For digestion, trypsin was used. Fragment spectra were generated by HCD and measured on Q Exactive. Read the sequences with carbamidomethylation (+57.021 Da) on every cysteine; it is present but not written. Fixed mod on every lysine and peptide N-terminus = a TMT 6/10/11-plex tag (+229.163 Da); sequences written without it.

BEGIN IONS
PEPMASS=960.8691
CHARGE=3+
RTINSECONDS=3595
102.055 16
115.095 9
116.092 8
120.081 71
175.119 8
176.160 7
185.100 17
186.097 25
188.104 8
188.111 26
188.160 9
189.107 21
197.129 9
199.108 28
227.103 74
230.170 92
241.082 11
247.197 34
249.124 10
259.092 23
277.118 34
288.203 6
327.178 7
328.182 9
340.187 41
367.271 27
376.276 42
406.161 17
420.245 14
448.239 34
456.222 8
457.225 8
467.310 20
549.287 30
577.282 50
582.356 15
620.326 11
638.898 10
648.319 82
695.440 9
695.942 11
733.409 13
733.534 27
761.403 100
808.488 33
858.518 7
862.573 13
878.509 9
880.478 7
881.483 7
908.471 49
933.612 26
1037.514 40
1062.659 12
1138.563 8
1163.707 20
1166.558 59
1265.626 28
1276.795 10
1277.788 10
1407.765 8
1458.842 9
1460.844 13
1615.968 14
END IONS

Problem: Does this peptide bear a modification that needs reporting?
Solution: Yes. To report: dioxidation on W1.

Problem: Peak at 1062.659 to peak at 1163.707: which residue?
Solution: Between the peaks lies a gap of 101.048, matching threonine (T), for which the residue mass is 101.048.

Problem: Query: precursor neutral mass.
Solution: It is 2879.585 Da, since (m/z − 1.00728) × 3 gives that value.

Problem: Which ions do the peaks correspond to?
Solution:
y1 +K: 376.276
y2 +K: 733.534
y2^2+: 367.271
y3 +E: 862.573
y4 +A: 933.612
y4^2+: 467.310
y5 +E: 1062.659
y6 +T: 1163.707
y6^2+: 582.356
y7 +L: 1276.795
y7^2+: 638.898
y8^2+ +L: 695.440
y10 +PE: 1615.968
y10^2+: 808.488
b1 +W[Dioxidation]: 448.239
b2 +E: 577.282
b3 +A: 648.319
b4 +L: 761.403
b5 +F: 908.471
b6 +E: 1037.514
b7 +E: 1166.558
b8 +V: 1265.626
a1: 420.245
a2: 549.287
a3: 620.326
a4: 733.409
a5: 880.478
a7: 1138.563
int. VP: 197.129
int. PE-CO: 199.108
int. PE: 227.103
int. EE-H2O: 241.082
int. FE-CO: 249.124
int. EE: 259.092
int. FE: 277.118
int. PEL: 340.187
int. FEE: 406.161
imm. E: 102.055
imm. F: 120.081
intact tag: 230.170
y8^2+ isotope: 695.942
a5 isotope: 881.483
y7 isotope: 1277.788

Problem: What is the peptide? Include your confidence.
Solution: W[Dioxidation]EALFEEVPELLTEAEKK, probability 90%

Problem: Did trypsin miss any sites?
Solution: Yes; the enzyme missed 1, after K17.

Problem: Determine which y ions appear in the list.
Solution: y1, y2, y3, y4, y5, y6, y7, y8 and y10.

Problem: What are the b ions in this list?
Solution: b1, b2, b3, b4, b5, b6, b7 and b8.